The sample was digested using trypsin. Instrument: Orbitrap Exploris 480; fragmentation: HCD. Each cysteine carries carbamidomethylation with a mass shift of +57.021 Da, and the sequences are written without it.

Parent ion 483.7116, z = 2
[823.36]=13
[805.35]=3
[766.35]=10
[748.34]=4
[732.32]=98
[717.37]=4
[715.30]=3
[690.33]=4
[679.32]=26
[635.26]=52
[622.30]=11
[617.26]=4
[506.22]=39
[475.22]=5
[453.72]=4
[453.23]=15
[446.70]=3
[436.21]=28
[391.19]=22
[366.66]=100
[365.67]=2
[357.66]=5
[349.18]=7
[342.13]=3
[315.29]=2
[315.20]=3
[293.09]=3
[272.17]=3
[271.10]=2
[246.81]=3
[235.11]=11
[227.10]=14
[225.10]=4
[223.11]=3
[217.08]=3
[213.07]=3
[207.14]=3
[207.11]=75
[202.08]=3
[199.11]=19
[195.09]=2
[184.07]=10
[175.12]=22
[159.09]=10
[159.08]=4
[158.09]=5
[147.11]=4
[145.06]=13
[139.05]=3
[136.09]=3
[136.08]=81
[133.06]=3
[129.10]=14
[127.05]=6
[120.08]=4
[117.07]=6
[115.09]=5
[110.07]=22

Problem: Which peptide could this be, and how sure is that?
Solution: AYPEDSER (0.99)

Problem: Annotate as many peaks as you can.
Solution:
m/z 175.12: y1
m/z 391.19: y3
m/z 506.22: y4
m/z 635.26: y5
m/z 732.32: y6
m/z 366.66: y6 2+
m/z 235.11: b2
m/z 158.09: y1-NH3
m/z 617.26: y5-H2O
m/z 715.30: y6-NH3
m/z 357.66: y6-H2O 2+
m/z 207.11: a2
m/z 199.11: int(PE-CO)
m/z 217.08: int(SE)
m/z 227.10: int(PE)
m/z 342.13: int(PED)
m/z 136.08: imm(Y)

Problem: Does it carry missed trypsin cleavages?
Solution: No.